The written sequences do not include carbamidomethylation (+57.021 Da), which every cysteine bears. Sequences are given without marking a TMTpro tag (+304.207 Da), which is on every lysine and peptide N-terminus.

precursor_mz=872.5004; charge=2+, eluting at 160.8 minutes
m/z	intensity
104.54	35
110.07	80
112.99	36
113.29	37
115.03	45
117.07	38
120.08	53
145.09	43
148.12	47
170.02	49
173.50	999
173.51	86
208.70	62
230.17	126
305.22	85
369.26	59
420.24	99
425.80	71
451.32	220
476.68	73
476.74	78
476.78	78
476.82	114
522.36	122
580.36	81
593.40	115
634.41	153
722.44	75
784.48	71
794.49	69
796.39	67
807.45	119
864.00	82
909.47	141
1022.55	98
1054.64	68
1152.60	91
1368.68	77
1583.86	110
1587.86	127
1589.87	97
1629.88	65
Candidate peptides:
  DGSTMLIEAAK | 0.90
Elemental formula: C63[13C]14H132N14[15N]4O24S
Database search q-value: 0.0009
Neutral mass: 1742.986 Da
Stretches of unproven order: G2-M5
Ions assigned: 451.32 y1, 522.36 y2, 593.40 y3, 722.44 y4, 420.24 b1, 796.39 b5, 909.47 b6, 1022.55 b7, 305.22 cleaved tag

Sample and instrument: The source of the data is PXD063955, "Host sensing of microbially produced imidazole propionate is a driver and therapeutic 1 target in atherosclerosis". The sample originates from Mus musculus. The peptides come from proteins digested with trypsin. The instrument was Orbitrap Fusion, and the fragmentation method was HCD.